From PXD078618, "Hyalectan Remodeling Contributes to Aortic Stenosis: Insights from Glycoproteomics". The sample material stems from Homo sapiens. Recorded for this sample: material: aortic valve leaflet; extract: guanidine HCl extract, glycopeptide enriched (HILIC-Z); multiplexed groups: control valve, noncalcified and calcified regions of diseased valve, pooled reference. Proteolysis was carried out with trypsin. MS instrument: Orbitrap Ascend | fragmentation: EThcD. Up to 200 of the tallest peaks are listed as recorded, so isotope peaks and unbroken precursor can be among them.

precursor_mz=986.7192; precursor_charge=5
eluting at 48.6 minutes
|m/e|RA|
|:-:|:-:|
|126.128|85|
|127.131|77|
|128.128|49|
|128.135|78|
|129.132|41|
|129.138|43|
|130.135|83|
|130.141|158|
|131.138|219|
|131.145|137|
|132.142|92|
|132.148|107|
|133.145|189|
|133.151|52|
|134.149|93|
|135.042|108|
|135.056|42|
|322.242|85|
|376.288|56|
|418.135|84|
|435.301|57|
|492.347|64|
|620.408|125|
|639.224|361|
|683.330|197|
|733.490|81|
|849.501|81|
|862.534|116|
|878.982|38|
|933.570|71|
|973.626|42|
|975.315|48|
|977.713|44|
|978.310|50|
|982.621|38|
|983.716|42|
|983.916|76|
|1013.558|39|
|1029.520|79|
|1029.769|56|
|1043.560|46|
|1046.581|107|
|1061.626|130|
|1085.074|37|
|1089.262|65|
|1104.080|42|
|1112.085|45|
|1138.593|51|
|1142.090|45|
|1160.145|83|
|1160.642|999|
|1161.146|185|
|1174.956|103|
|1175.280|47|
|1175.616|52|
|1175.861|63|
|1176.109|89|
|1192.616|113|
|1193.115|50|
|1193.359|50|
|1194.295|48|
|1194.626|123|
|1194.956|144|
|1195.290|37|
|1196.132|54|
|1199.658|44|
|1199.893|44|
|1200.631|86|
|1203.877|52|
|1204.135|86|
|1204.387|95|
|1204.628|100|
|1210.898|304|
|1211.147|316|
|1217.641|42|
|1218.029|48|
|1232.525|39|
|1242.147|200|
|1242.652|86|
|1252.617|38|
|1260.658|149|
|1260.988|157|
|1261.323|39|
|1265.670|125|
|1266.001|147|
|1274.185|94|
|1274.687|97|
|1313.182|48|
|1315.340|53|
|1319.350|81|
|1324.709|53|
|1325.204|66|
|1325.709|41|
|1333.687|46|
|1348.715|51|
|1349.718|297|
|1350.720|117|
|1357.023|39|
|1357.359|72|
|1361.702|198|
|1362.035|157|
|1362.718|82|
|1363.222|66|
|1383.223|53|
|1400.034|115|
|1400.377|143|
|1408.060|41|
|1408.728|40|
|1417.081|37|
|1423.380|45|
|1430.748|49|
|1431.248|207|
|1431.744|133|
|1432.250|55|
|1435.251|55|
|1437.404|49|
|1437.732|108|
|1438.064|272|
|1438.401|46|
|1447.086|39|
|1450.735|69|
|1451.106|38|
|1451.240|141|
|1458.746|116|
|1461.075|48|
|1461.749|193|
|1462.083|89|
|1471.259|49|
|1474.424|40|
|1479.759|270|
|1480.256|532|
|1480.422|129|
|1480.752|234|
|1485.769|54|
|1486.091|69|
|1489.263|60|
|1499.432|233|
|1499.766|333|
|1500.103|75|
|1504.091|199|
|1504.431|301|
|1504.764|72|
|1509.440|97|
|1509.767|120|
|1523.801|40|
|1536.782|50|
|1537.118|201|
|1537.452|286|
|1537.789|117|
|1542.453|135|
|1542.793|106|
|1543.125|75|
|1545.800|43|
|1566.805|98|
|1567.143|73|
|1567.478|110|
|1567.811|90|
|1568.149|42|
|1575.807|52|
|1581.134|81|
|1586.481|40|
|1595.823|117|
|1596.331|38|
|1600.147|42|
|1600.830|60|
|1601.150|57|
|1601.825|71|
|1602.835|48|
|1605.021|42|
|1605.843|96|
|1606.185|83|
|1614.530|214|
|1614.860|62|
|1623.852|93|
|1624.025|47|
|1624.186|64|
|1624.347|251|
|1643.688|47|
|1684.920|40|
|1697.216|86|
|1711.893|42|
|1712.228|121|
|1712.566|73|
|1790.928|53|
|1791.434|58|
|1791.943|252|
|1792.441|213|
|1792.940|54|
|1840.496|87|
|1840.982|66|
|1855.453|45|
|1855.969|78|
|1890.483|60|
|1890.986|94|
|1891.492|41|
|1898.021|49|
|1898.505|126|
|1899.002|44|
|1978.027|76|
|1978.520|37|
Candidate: [TMTpro]-VAQLEAQC[Carbamidomethyl]QEPC[Carbamidomethyl]K[TMTpro]DTVQIHDITGK[TMTpro]DC[Carbamidomethyl]QDIANK[TMTpro], very strong, 99%
Modified residues: a TMTpro tag on the N-terminus, carbamidomethylation on C8, carbamidomethylation on C12, a TMTpro tag on K13, a TMTpro tag on K24, carbamidomethylation on C26 and a TMTpro tag on K32
Chemical formula: C184[13C]28H350N50[15N]8O68S3
Monoisotopic mass: 4928.5577 Da
Precursor error: +0.4 ppm
Explained intensity: 46%
Cleavages seen: 26 of 31
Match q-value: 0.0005
Protein match: Fibrinogen gamma chain (FGG, P02679)
Location: 154-185
Neutral mass: 4928.560 Da
Order not shown by the fragments: C12-D14, Q17-I18, I29-N31
Explained peaks:
126.128,reporter
127.131,reporter
128.128,reporter
128.135,reporter
129.132,reporter
129.138,reporter
130.135,reporter
130.141,reporter
131.138,reporter
131.145,reporter
132.142,reporter
132.148,reporter
133.145,reporter
133.151,reporter
134.149,reporter
376.288,a1
435.301,z1
492.347,c2
620.408,c3
733.490,c4
849.501,z5+1
862.534,c5
878.982,y10^2
933.570,c6
1043.560,y13^2
1061.626,c7
1104.080,z14^2
1112.085,y14^2
1142.090,c14^2
1192.616,c15^2
1193.115,c15^2 13C
1194.626,z23^3
1194.956,z23^3 13C
1195.290,z23^3 13C2
1242.147,c16^2
1242.652,c16^2 13C
1252.617,z8+1
1265.670,c25^3
1266.001,c25^3 13C
1274.185,z17^2
1274.687,z17^2 13C
1324.709,z18^2
1325.204,z18^2 13C
1325.709,z18^2 13C2
1348.715,c9-1
1349.718,c9
1350.720,c9 13C
1357.023,z27^3
1357.359,z27^3 13C
1361.702,c27^3
1362.035,c27^3 13C
1400.034,c28^3
1400.377,c28^3 13C
1431.248,c19^2
1431.744,c19^2 13C
1432.250,c19^2 13C2
1461.749,b10
1471.259,b20-18^2
1480.256,b20^2
1480.422,z30^3
1480.752,z30^3 13C
1485.769,y30^3
1499.432,c31^3
1499.766,c31^3 13C
1500.103,c31^3 13C2
1504.091,z31^3
1504.431,z31^3 13C
1504.764,z31^3 13C2
1509.440,y31^3
1509.767,y31^3 13C
1536.782,b21^2
1575.807,c11
1595.823,c22^2
1596.331,c22^2 13C
1624.347,c23^2
1684.920,z9+1
1790.928,y23-17^2
1791.434,y23-17^2 13C
1840.496,c24^2
1840.982,c24^2 13C
1855.453,z24^2
1855.969,z24^2 13C
1898.021,c25^2
1978.027,c26^2
1978.520,c26^2 13C